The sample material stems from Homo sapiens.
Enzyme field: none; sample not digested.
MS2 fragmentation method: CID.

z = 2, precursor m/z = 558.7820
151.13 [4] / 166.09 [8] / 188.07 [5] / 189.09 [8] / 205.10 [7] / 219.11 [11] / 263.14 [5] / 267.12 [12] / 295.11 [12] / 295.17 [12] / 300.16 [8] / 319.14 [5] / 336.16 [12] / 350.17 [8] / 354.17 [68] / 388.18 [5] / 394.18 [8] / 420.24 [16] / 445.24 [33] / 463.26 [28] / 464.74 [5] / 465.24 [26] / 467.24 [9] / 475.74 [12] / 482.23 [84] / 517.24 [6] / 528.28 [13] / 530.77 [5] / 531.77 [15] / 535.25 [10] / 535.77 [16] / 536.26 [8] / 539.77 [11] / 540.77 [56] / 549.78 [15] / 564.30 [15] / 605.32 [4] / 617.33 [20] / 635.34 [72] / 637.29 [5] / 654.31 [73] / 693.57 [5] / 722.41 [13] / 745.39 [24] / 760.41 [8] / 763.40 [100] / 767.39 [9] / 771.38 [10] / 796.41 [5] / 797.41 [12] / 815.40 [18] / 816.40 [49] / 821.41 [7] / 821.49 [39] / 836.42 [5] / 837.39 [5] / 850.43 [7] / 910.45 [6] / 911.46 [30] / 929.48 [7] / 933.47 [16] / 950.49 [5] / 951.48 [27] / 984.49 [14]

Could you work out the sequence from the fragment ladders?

A precursor at m/z 558.7820 with charge 2+ means a neutral mass of 1115.549 Da.

We read the y series from the C-terminus, starting from water plus a proton (19.018):
y1 166.09: +147.07 = F
y3 354.17: +188.08 = a gap (could be G + M, or S + T, in either order)
y4 482.23: +128.06 = Q
y6 654.31: +172.08 = a gap (could be A + T, in either order)
y7 767.39: +113.08 = L/I
MH+ - last y ion: 349.17 = a gap that this step does not resolve

b series read N-terminus first; origin at a proton (1.007):
b2 263.14: +262.13 = a gap (could be V + Y, in either order)
b3 350.17: +87.03 = S
b4 463.26: +113.09 = L/I
b5 564.30: +101.04 = T
b6 635.34: +71.04 = A
b7 763.40: +128.06 = Q
b8 850.43: +87.03 = S
b9 951.48: +101.05 = T
Last b -> MH+ - H2O (whole peptide): 147.07 = F

These singly charged ions give only part of the sequence: [262.13 Da]SLTAQSTF. L = Leu or Ile.

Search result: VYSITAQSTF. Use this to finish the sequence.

The gap of 262.13 is VY, calculated 262.132.
Calculated mass 1115.550 Da; observed 1115.549 Da.

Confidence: almost certain, 99%
Ion assignments:
y1	166.09
internal-ST	189.09
b2	263.14
y3-H2O	336.16
b3	350.17
y3	354.17
internal-TAQS	388.18
b4-H2O	445.24
b4	463.26
y4	482.23
y5-H2O	535.25
b5	564.30
b6-H2O	617.33
b6	635.34
y6-NH3	637.29
y6	654.31
b7-H2O	745.39
b7	763.40
y7	767.39
y8-H2O	836.42
b8	850.43
b9-H2O	933.47
b9	951.48